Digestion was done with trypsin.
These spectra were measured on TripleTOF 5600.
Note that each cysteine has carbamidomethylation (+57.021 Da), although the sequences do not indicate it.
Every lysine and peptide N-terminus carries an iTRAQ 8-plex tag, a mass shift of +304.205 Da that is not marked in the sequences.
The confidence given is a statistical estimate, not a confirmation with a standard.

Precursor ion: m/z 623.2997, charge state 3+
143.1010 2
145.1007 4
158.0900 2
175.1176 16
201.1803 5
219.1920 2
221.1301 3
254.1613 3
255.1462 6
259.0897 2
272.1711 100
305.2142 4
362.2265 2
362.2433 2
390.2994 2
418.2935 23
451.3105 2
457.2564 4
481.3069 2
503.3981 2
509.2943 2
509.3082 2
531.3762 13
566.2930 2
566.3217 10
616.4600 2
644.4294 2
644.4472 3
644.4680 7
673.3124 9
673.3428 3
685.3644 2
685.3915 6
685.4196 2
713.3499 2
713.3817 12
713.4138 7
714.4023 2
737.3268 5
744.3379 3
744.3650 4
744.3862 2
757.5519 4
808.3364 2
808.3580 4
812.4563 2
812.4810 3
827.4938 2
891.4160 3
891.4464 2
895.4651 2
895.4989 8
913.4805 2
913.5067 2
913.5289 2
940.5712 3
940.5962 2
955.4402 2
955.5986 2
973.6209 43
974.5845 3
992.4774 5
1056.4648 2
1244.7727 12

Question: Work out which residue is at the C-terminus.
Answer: R, arginine.

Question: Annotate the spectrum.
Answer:
175.1176  y1
737.3268  y6
808.3580  y7
955.4402  y8
1056.4648  y9
362.2265  b1
509.3082  b2
566.3217  b3
713.3817  b4
812.4563  b5
913.5067  b6
158.0900  y1-NH3
457.2564  y4-CH4SO
744.3650  y7-CH4SO
891.4160  y8-CH4SO
992.4774  y9-CH4SO
895.4989  b6-H2O
481.3069  a2
685.3915  a4
305.2142  cleaved tag

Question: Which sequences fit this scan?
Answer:
- GFGFVTFASEQAM(ox)R | 0.99
Apparently also in the isolation window: LLILTDPR/2 at m/z 622.88, with y2 272.1711, b2 531.3762, b3 644.4680, y6 714.4023, b4 757.5519, y7 827.4938, b6 973.6209